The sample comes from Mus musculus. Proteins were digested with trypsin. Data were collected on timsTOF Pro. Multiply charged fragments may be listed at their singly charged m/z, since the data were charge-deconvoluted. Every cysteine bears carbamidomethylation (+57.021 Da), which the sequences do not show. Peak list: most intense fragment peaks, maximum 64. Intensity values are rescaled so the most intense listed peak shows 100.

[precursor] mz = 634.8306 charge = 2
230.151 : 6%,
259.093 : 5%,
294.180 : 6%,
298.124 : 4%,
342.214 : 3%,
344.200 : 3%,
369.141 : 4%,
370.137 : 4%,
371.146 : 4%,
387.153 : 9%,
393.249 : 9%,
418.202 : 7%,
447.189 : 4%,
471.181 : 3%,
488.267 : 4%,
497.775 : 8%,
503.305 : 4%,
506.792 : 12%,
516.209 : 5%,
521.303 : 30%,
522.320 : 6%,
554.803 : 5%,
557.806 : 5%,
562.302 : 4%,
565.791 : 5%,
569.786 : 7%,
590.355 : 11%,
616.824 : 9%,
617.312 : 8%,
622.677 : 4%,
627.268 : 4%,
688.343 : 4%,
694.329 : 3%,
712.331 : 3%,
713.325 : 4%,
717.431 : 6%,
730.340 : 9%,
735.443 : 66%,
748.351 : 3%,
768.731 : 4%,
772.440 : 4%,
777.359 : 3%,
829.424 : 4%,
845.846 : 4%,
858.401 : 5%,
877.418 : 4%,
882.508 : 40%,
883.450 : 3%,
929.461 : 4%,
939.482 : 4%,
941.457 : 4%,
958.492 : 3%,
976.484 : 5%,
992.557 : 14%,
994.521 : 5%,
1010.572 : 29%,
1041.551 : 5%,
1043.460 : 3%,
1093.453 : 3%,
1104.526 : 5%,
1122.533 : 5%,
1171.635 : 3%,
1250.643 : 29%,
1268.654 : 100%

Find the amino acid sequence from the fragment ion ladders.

Neutral mass 1267.647 Da (precursor m/z 634.8306, 2+).

Beginning at water plus a proton (19.018), read the y ions from the C-terminus:
y2 294.180: +275.162 = a gap, perhaps F + K
y3 393.249: +99.069 = V
y4 521.303: +128.054 = Q
y 735.443: +214.140 = a gap, perhaps L/I + T
y 882.508: +147.065 = F
y 1010.572: +128.064 = Q
From the end of the y ladder to the whole peptide (MH+): 258.08 = maybe E + E

b ladder (N-terminus first), start = proton (1.007):
b2 259.093: +258.086 = maybe E + E
b3 387.153: +128.060 = Q
b 748.351: +361.198 = an unread stretch
b 1122.533: +374.182 = an unread stretch
Between the last b ion and the whole peptide (MH+ - H2O): 128.11 = K

Between the cleavages of b 1122.533 and y 294.180, by the precursor mass: 147.05 = F

Partial sequence: {258.086}QF{214.140}QVFK.

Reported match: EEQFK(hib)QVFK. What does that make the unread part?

Gap 258.086 -> EE (258.085)
Gap 214.140 -> K(hib) (214.132)
The peptide's calculated mass is 1267.645 Da.

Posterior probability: 90%
Peaks accounted for: parent = 1268.654, y5 = 735.443, y6 = 882.508, y4 = 521.303, y7 = 1010.572, b5-H2O = 730.340, y3 = 393.249, b3 = 387.153, y2 = 294.180, b4-H2O = 516.209, b8-H2O = 1104.526, b2 = 259.093, b6-H2O = 858.401, b8 = 1122.533, b3-H2O = 369.141, b5 = 748.351